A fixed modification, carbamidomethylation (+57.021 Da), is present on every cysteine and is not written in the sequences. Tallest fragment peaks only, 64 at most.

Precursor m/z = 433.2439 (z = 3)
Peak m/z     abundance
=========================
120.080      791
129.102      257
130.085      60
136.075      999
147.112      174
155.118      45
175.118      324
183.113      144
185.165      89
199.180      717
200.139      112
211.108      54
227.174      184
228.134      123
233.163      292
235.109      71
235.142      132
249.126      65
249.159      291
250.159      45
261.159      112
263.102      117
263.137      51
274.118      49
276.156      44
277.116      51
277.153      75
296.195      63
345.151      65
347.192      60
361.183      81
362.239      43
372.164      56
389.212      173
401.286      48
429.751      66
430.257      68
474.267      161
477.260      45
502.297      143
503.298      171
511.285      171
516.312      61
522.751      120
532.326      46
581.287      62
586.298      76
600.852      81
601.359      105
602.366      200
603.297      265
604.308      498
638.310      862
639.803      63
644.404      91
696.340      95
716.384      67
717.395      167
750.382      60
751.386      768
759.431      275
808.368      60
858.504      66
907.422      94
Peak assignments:
175.118: y_1 +R
516.312: y_4 +EVL
644.404: y_5 +K
759.431: y_6 +D
858.504: y_7 +V
429.751: y_7²⁺
511.285: y_8²⁺ +Y
277.153: b_2 +YL
249.159: a_2
136.075: Imm-Y
430.257: y_7²⁺ isotope
Suggested sequence: YLYVDKEVLR
Match confidence: near certain, 99%
Modifications: none
Formula: C61H96N14O17
Cleavages seen: 6 of 9
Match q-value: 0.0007
Protein match: BTB domain-containing protein (CELE_Y97E10AR.1, Q9N2U9)
Organism: Caenorhabditis elegans
Observed mass: 1296.710 Da
Order not fixed by the main ion series: Y1-L2, E7-L9

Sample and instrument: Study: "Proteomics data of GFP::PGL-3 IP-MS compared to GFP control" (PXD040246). The sample comes from Caenorhabditis elegans. Sample details: material: embryos; treatment: heat stress (26 °C); extract: GFP-Trap immunoprecipitation. The proteins had been digested by trypsin. Mass spectrometer Orbitrap Exploris 480, fragmentation HCD.